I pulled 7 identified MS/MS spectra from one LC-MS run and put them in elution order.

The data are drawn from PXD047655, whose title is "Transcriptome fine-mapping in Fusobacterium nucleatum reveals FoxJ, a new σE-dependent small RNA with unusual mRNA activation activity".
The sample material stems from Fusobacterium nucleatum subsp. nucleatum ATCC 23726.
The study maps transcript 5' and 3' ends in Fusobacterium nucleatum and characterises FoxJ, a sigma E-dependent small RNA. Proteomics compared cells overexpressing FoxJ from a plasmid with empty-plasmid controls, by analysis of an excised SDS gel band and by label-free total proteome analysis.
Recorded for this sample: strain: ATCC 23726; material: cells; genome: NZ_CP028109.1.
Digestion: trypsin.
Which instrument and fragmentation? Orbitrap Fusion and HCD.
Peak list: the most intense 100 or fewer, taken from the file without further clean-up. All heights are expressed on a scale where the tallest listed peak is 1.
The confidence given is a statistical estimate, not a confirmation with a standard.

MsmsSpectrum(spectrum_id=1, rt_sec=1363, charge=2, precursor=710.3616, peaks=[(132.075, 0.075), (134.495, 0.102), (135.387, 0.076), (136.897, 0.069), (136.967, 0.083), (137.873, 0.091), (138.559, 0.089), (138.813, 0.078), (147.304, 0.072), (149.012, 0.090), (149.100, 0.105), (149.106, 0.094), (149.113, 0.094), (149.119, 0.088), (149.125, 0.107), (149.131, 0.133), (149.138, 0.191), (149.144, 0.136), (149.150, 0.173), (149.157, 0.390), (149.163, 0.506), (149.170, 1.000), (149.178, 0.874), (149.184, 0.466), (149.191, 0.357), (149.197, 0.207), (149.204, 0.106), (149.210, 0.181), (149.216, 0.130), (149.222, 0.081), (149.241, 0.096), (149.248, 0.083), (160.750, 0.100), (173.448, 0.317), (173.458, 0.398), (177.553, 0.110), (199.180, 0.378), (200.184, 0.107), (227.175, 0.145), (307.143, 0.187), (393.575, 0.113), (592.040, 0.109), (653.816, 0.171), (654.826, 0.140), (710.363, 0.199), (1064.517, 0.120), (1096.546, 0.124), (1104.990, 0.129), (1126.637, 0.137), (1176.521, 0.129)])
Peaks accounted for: y2 307.143 | y8 1064.517 | y10²⁺ 653.816 | b2 227.175 | y9-NH3 1176.521 | b9-NH3 1096.546 | a2 199.180 | p²⁺ 710.363 | a2 13C 200.184
Match: ILEENKKEEC[Carbamidomethyl]K 90%
Modifications: carbamidomethylation on C10; Molecular formula: C59H102N16O22S

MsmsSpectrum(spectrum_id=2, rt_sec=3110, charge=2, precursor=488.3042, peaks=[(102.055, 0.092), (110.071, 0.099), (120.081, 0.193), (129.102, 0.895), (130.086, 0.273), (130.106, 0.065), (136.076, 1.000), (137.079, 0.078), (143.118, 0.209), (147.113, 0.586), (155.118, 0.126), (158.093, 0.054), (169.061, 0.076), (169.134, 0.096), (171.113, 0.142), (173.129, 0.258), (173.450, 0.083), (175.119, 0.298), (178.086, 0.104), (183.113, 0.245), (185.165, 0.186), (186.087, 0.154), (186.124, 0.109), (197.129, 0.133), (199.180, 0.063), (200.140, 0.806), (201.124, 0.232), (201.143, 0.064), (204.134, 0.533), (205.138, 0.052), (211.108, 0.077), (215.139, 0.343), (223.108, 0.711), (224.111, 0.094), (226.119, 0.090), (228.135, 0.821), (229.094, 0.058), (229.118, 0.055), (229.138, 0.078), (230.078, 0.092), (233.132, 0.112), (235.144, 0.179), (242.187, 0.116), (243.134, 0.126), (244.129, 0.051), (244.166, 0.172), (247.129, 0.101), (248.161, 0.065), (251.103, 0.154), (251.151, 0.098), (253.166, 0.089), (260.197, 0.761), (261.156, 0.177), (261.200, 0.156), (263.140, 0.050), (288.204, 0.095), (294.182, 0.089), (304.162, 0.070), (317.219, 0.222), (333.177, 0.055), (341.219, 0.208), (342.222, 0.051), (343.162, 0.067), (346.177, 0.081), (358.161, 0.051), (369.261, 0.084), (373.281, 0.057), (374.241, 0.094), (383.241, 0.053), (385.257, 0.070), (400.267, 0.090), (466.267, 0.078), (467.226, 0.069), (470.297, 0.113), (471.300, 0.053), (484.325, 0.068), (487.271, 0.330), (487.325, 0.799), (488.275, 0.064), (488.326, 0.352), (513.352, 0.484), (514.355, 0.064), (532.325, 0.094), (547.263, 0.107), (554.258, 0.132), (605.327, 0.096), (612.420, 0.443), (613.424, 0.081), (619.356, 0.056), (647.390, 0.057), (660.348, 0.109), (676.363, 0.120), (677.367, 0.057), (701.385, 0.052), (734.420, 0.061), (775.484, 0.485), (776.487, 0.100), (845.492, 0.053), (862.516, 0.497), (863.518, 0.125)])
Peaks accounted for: y1 147.113 | y2 244.166 | y3 400.267 | y4 513.352 | y5 612.420 | y6 775.484 | y7 862.516 | b2 201.124 | y1-H2O 129.102 | y1-NH3 130.086 | y3-NH3 383.241 | y7-NH3 845.492 | b2-H2O 183.113 | b3-H2O 346.177 | a2 173.129 | int VIR 369.261 | int YVIR 532.325 | Y immonium 136.076 | y1-H2O 13C 130.106 | Y immonium 13C 137.079 | y4 13C 514.355 | y5 13C 613.424 | y6 13C 776.487 | y7 13C 863.518
Match: LSYVIRPK 99%
Modifications: none; Molecular formula: C46H78N12O11

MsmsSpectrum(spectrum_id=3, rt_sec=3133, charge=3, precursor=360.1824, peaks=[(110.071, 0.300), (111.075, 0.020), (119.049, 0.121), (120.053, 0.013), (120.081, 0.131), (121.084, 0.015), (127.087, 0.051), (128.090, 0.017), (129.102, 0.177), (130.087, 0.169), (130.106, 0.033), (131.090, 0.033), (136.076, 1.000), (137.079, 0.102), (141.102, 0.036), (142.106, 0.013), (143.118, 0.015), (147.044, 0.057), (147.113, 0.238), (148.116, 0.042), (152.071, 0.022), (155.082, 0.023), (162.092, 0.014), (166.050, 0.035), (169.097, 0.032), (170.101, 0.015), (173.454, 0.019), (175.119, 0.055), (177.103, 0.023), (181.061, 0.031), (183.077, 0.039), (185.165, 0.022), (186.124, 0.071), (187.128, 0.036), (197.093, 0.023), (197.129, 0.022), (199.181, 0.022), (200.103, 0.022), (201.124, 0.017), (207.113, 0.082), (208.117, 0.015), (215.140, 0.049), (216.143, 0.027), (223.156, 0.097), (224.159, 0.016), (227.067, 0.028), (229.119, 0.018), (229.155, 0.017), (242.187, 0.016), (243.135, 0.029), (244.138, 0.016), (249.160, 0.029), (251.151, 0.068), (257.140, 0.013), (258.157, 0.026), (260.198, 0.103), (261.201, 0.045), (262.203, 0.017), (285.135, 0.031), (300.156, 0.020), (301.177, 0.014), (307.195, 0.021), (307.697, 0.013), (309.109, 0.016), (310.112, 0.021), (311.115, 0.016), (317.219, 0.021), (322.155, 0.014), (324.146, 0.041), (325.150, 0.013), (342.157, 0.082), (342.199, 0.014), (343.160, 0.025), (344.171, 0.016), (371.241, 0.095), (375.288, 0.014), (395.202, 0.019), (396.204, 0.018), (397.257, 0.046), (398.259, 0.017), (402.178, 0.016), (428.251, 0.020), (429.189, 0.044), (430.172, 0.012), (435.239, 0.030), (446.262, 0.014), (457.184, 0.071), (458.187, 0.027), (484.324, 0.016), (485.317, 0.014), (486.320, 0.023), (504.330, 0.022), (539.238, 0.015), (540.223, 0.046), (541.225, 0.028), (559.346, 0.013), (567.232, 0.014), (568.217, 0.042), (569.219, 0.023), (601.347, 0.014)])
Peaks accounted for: y1 147.113 | y2 260.198 | y3 397.257 | y5 601.347 | y5²⁺ 301.177 | y1-H2O 129.102 | y1-NH3 130.087 | y2-H2O 242.187 | a2 207.113 | int AQ 200.103 | int HI-CO 223.156 | int HI 251.151 | int FH-CO 257.140 | int FH 285.135 | int GFH 342.157 | int DGFH 457.184 | H immonium 110.071 | F immonium 120.081 | Y immonium 136.076 | H immonium 13C 111.075 | F immonium 13C 121.084 | y1-H2O 13C 130.106 | y1-NH3 13C 131.090 | Y immonium 13C 137.079 | y1 13C 148.116 | a2 13C 208.117 | int HI-CO 13C 224.159 | y2 13C 261.201 | y2 13C2 262.203 | int GFH 13C 343.160 | y3 13C 398.259 | int DGFH 13C 458.187
Match: YAQDGFHIK 99%
Modifications: none; Molecular formula: C50H71N13O14

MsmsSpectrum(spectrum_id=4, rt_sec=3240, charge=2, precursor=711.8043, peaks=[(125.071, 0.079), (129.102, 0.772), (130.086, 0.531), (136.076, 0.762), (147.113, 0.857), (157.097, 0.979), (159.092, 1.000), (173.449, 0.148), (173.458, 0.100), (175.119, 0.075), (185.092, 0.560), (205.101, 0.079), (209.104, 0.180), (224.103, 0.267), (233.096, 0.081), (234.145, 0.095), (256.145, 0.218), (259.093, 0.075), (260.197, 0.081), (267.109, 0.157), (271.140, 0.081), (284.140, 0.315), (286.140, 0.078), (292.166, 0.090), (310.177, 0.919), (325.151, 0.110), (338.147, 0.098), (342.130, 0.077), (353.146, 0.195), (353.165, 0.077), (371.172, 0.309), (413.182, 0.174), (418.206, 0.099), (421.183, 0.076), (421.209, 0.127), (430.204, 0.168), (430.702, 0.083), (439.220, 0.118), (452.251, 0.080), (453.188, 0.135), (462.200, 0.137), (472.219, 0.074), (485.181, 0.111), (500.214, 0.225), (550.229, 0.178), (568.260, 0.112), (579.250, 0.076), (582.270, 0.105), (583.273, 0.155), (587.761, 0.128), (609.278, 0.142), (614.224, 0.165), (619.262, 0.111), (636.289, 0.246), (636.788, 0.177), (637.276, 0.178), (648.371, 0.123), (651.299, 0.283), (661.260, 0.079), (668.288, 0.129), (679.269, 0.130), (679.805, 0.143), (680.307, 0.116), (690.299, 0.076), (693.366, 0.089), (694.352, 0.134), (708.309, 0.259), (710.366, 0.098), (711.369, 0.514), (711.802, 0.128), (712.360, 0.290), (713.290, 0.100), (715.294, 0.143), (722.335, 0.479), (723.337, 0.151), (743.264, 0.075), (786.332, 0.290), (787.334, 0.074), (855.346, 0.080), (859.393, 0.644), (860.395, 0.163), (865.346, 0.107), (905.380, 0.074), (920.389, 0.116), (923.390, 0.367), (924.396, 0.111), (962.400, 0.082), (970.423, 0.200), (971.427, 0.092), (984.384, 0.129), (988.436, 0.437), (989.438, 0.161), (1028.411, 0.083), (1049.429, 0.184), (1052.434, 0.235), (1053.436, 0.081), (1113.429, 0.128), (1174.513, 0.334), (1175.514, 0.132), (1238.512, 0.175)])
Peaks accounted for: y1 147.113 | y2 310.177 | y3 439.220 | y4 568.260 | y5 715.294 | y6 786.332 | y7 923.390 | y7²⁺ 462.200 | y8 1052.434 | y9 1238.512 | y10²⁺ 668.288 | b2 185.092 | b3 371.172 | b4 500.214 | b5 637.276 | b6 708.309 | b7 855.346 | b8 984.384 | b9 1113.429 | y1-H2O 129.102 | y1-NH3 130.086 | y2-H2O 292.166 | y3-H2O 421.209 | y5-CH4SO 651.299 | y6-CH4SO 722.335 | y7-CH4SO 859.393 | y7-H2O 905.380 | y7-CH4SO²⁺ 430.204 | y8-CH4SO 988.436 | y9-CH4SO 1174.513 | y10-CH4SO²⁺ 636.289 | b3-H2O 353.165 | b5-H2O 619.262 | b6-H2O 690.299 | b8-CH4SO 920.389 | b9-CH4SO 1049.429 | a2 157.097 | a4 472.219 | a5 609.278 | p-CH4SO²⁺ 679.805 | p²⁺ 711.802 | int HA 209.104 | int PW-CO 256.145 | int EE 259.093 | int EH 267.109 | int PW 284.140 | int EHA 338.147 | int PWE 413.182 | int WEH 453.188 | int EHAM[Oxidation] 485.181 | Y immonium 136.076 | W immonium 159.092 | y7-CH4SO²⁺ 13C 430.702 | y10-CH4SO²⁺ 13C 636.788 | p-CH4SO²⁺ 13C 680.307 | y6-CH4SO 13C 723.337 | y6 13C 787.334 | y7-CH4SO 13C 860.395 | y7 13C 924.396 | y8-CH4SO 13C 989.438 | y8 13C 1053.436 | y9-CH4SO 13C 1175.514
Match: SPWEHAM[Oxidation]EEYK 99%
Modifications: oxidation on M7; Molecular formula: C63H87N15O21S

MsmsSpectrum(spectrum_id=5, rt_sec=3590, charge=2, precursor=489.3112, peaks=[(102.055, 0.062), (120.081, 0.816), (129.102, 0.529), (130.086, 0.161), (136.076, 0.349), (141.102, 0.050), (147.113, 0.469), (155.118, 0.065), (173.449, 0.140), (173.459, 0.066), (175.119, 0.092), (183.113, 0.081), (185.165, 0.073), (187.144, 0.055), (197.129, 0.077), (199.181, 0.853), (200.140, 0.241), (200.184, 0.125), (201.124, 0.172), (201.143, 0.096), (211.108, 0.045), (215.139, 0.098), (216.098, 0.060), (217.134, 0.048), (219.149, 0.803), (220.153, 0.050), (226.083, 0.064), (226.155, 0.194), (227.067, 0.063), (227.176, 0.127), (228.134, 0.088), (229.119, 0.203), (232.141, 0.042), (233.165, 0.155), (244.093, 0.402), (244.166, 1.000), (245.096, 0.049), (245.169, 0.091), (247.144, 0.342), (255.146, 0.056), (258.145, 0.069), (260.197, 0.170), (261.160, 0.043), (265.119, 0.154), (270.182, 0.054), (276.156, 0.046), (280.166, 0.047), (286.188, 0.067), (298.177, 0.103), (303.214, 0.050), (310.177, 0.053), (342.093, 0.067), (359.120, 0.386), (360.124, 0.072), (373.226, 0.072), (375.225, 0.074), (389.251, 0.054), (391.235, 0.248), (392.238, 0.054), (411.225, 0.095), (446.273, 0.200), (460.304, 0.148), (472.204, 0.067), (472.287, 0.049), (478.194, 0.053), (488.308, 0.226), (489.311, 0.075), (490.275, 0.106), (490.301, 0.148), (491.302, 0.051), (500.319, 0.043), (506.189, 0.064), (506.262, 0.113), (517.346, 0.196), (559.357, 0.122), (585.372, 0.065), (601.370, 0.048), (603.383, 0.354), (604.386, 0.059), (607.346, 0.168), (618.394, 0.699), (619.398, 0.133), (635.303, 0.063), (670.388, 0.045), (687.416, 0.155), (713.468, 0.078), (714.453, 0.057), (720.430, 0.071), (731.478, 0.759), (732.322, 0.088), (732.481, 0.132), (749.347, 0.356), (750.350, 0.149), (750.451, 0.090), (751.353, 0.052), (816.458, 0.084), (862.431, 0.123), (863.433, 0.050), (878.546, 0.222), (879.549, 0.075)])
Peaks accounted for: y1 147.113 | y2 303.214 | y4 517.346 | y5 618.394 | y6 731.478 | y7 878.546 | b2 247.144 | y1-H2O 129.102 | y1-NH3 130.086 | y2-NH3 286.188 | y4-NH3 500.319 | y5-NH3 601.370 | y6-H2O 713.468 | y6-NH3 714.453 | a2 219.149 | p²⁺ 489.311 | int TTLR 472.287 | F immonium 120.081 | a2 13C 220.153 | y5 13C 619.398 | y6 13C 732.481 | y7 13C 879.549
Match: VFLTTLRK 99%
Modifications: none; Molecular formula: C46H80N12O11
Probably mixed in: IINEDFPK/2 at m/z 488.26, with b2 227.176 | y2 244.166 | y3 391.235 | y4 506.262 | y5 635.303 | y6 749.347 | y7 862.431

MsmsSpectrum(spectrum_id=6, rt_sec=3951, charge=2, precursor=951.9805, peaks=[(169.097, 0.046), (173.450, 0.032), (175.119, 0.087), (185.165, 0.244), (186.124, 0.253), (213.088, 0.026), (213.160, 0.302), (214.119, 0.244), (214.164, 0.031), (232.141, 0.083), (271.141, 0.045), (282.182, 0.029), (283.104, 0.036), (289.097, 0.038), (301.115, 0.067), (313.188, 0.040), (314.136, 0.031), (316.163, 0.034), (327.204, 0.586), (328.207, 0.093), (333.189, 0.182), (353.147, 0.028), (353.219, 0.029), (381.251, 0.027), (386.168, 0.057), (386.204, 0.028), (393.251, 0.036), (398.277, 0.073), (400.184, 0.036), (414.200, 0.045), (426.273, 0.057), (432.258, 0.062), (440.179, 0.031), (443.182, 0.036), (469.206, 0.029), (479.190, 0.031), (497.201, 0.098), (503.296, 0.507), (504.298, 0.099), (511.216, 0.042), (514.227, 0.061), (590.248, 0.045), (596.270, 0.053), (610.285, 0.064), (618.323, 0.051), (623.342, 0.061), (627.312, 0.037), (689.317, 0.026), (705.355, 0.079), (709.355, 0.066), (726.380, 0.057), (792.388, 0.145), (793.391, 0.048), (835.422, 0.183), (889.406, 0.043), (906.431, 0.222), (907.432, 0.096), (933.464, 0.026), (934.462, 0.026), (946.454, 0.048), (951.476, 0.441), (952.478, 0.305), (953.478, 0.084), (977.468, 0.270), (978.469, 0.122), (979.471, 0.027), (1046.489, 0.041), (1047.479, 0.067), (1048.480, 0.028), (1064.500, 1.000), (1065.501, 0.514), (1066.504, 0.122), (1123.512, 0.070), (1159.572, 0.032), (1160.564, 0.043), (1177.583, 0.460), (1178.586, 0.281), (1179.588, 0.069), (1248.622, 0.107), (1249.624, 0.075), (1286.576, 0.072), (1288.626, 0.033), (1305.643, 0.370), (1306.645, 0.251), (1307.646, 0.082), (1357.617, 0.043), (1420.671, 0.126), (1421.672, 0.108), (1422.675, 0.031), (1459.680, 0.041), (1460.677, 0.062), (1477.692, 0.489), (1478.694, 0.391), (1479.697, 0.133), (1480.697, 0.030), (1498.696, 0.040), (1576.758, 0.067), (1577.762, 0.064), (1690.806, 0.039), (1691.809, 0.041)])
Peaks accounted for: y1 175.119 | y2 232.141 | y3 333.189 | y4 432.258 | y5 503.296 | y6 618.323 | y7 705.355 | y8 792.388 | y9 906.431 | y10 977.468 | y11 1064.500 | y12 1177.583 | y13 1248.622 | y14 1305.643 | y15 1420.671 | y16 1477.692 | y17 1576.758 | y18 1690.806 | b2 213.160 | b3 327.204 | b4 426.273 | b8 726.380 | y3-NH3 316.163 | y9-NH3 889.406 | y11-H2O 1046.489 | y11-NH3 1047.479 | y12-H2O 1159.572 | y12-NH3 1160.564 | y14-NH3 1288.626 | y16-H2O 1459.680 | y16-NH3 1460.677 | b8-NH3 709.355 | a2 185.165 | a4 398.277 | int VN-CO 186.124 | int VN 214.119 | int NVG 271.141 | int GDGA 301.115 | int VNV 313.188 | int NVGD 386.168 | int ISAN 386.204 | b2 13C 214.164 | b3 13C 328.207 | y5 13C 504.298 | y8 13C 793.391 | y9 13C 907.432 | y10 13C 978.469 | y10 13C2 979.471 | y11-NH3 13C 1048.480 | y11 13C 1065.501 | y11 13C2 1066.504 | y12 13C 1178.586 | y12 13C2 1179.588 | y13 13C 1249.624 | y14 13C 1306.645 | y14 13C2 1307.646 | y15 13C 1421.672 | y15 13C2 1422.675 | y16 13C 1478.694 | y16 13C2 1479.697 | y16 13C3 1480.697 | y17 13C 1577.762 | y18 13C 1691.809
Match: IVNVGDGAISANSSDAVTGR 99%
Modifications: none; Molecular formula: C77H131N25O31

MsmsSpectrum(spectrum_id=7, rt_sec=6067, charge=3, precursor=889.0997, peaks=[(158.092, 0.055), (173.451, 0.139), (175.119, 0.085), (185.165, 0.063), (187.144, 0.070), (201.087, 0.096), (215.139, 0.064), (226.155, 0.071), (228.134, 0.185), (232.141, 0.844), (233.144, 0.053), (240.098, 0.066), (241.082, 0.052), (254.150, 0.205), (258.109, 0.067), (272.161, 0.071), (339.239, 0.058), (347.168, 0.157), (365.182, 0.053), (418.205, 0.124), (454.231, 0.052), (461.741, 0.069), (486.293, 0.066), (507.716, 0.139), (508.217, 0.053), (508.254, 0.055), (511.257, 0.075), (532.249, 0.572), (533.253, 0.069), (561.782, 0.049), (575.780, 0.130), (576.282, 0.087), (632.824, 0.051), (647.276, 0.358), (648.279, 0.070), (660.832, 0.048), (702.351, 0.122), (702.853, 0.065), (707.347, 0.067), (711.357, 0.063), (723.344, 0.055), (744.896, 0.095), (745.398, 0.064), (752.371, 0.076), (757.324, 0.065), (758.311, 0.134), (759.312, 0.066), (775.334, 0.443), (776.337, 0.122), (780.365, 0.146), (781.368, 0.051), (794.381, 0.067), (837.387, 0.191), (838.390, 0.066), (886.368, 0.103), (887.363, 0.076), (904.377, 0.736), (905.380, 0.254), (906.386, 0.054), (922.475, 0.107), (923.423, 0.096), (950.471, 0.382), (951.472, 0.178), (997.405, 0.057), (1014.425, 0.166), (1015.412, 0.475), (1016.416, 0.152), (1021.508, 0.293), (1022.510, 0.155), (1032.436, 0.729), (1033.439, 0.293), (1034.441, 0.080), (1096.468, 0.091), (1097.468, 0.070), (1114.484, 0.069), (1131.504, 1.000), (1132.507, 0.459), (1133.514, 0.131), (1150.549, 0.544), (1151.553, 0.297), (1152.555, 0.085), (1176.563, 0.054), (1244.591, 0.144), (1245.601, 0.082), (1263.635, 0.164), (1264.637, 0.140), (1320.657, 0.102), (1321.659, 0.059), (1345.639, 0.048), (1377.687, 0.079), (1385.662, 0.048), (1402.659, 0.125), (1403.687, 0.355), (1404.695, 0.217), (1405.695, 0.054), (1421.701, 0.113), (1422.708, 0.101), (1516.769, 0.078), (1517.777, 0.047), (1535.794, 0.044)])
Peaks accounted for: y1 175.119 | y2 232.141 | y3 347.168 | y4 418.205 | y5 532.249 | y6 647.276 | y7 775.334 | y8 904.377 | y9 1032.436 | y10 1131.504 | y11 1244.591 | y12 1345.639 | y13 1402.659 | b3 228.134 | b8 780.365 | b9 837.387 | b10 950.471 | b11 1021.508 | b11²⁺ 511.257 | b12 1150.549 | b12²⁺ 575.780 | b13 1263.635 | b14 1320.657 | b14²⁺ 660.832 | b15 1421.701 | b15²⁺ 711.357 | y1-NH3 158.092 | y7-H2O 757.324 | y7-NH3 758.311 | y8-H2O 886.368 | y9-H2O 1014.425 | y9-NH3 1015.412 | y9-H2O²⁺ 507.716 | y10-NH3 1114.484 | b15-H2O 1403.687 | b15-H2O²⁺ 702.351 | b16-H2O 1516.769 | a8 752.371 | a10 922.475 | int TI-CO 187.144 | int EA 201.087 | int TI 215.139 | int QE-H2O 240.098 | int LGT-H2O 254.150 | int QE 258.109 | int LGT 272.161 | y2 13C 233.144 | y9-H2O²⁺ 13C 508.217 | y5 13C 533.253 | b12²⁺ 13C 576.282 | y6 13C 648.279 | b15-H2O²⁺ 13C 702.853 | y7-NH3 13C 759.312 | y7 13C 776.337 | b8 13C 781.368 | b9 13C 838.390 | y8 13C 905.380 | y8 13C2 906.386 | b10 13C 951.472 | y9-NH3 13C 1016.416 | b11 13C 1022.510 | y9 13C 1033.439 | y9 13C2 1034.441 | y10 13C 1132.507 | y10 13C2 1133.514 | b12 13C 1151.553 | b12 13C2 1152.555 | y11 13C 1245.601 | b13 13C 1264.637 | b14 13C 1321.659 | b15-H2O 13C 1404.695 | b15-H2O 13C2 1405.695 | b15 13C 1422.708 | b16-H2O 13C 1517.777
Match: GGLSEAQHGIAELGTIVQEQDNADGR 99%
Modifications: none; Molecular formula: C109H177N35O43